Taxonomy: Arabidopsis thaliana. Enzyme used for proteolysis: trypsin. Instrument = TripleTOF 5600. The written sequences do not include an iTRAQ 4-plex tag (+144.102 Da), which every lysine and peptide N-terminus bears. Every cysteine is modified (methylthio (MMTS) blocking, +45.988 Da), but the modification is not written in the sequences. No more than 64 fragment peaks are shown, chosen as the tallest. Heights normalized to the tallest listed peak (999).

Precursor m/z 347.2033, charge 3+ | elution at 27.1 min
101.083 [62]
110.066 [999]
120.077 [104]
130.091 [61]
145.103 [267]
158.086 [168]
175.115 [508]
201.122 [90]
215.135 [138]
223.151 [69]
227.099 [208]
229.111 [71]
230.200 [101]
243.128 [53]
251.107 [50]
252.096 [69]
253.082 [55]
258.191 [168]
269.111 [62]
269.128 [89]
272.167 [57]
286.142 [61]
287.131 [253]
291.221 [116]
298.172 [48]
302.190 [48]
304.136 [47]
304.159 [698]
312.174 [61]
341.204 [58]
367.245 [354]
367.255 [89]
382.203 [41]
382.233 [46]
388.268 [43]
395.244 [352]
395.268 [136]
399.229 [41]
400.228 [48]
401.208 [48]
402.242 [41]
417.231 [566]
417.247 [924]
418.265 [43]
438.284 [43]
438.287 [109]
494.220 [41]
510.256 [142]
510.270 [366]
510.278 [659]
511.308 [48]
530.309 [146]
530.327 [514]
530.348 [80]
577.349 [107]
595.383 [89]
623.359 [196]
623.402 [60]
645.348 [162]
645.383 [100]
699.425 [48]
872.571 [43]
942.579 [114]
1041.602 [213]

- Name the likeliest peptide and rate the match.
  LHDLIER
Match confidence: 0.98

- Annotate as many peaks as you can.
  304.159 -> y2 | 417.247 -> y3 | 530.327 -> y4 | 645.348 -> y5 | 258.191 -> b1 | 510.278 -> b3 | 623.359 -> b4 | 287.131 -> y2-NH3 | 399.229 -> y3-H2O | 367.255 -> a2

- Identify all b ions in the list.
  b1, b3 and b4.

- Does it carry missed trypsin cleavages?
  The peptide contains none.

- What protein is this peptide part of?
  Oxalate--CoA ligase (AAE3, Q9SMT7), residues 36 to 42 (not unique: other genes encoding it, 2).